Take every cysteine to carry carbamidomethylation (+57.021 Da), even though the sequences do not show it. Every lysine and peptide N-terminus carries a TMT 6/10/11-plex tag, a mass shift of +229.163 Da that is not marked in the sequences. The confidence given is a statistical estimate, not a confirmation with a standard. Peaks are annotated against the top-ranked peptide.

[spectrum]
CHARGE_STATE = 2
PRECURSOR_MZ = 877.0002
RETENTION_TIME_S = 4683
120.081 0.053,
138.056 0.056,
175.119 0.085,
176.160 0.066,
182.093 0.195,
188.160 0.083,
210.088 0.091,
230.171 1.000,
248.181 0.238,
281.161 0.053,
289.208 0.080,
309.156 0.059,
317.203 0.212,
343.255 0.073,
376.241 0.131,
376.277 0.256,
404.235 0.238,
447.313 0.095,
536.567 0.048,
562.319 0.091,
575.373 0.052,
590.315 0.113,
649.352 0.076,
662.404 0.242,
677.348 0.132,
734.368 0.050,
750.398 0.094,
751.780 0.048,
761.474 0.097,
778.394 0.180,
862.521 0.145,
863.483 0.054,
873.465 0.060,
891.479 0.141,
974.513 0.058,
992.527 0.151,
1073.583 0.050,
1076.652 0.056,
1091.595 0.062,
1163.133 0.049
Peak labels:
376.277: y1 +K
447.313: y2 +A
575.373: y3 +Q
662.404: y4 +S
761.474: y5 +V
862.521: y6 +T
1076.652: y8 +TL
317.203: b1 +S
404.235: b2 +S
590.315: b3 +W
677.348: b4 +S
778.394: b5 +T
891.479: b6 +L
992.527: b7 +T
1091.595: b8 +V
873.465: b6-H2O
974.513: b7-H2O
1073.583: b8-H2O
289.208: a1
376.241: a2
562.319: a3
649.352: a4
750.398: a5
863.483: a6
230.171: whole tag
Likeliest peptide: SSWSTLTVSQAK
Confidence in the match: confident
Modifications: only the fixed ones | Elemental formula: C72[13C]8H131N17[15N]2O24 | Observed mass: 1751.986 Da

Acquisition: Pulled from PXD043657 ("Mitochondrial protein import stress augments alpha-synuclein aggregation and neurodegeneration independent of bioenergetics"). The sample material stems from Mus musculus. The sample: material: spinal cord, Triton X-100 insoluble fraction; extract: 0.5% Triton X-100 insoluble fraction. The peptides result from digestion with trypsin. MS/MS acquired on Orbitrap Fusion Lumos.